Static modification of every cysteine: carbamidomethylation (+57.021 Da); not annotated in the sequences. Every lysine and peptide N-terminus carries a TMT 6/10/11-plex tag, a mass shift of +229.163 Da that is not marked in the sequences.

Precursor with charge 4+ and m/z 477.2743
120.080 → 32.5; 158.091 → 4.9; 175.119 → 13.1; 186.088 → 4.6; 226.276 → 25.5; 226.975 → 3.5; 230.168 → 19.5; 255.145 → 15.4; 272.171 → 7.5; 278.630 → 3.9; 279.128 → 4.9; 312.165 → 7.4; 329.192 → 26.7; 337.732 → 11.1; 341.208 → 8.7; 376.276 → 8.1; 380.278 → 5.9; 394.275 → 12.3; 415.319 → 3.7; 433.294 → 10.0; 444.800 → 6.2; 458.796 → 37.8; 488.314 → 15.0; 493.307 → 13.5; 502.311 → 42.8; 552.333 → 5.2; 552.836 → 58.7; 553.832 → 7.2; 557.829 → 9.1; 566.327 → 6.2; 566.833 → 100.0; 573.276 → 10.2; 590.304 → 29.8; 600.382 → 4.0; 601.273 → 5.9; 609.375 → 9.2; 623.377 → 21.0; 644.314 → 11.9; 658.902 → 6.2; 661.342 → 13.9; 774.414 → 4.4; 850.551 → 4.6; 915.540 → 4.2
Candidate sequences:
- SKLESELANFGPR, high, 99%
Modifications: only the fixed ones | Molecular formula: C79[13C]8H142N20[15N]2O25 | Calculated mass: 1905.0726 Da | Bond coverage: 10 of 12 | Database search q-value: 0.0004 | Protein match: Structural maintenance of chromosomes protein 1A (SMC1A, Q14683) | Residues: 735-747 | Protein's organism: Homo sapiens
Ion assignments: imm F (120.080), y1-NH3 (158.091), y1 (175.119), internal AN (186.088), cleaved tag (230.168), y2-NH3 (255.145), y2 (272.171), y3-NH3 (312.165), y3 (329.192), b2++ (337.732), b3++ (394.275), b4++ (458.796), b5-H2O++ (493.307), b5++ (502.311), b6-H2O++ (557.829), b6++ (566.833), y5-NH3 (573.276), y5 (590.304), b7++ (623.377), y6-NH3 (644.314), y6 (661.342)

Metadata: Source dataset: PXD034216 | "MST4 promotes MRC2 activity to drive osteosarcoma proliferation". The sample material stems from Homo sapiens. The sample: strain: SaOS-2; material: osteosarcoma cells; tmt mix: MST4 overexpression and empty vector control, three replicates each. Peptides were generated by digestion with trypsin. The instrument was Orbitrap Fusion, and the fragmentation method was HCD.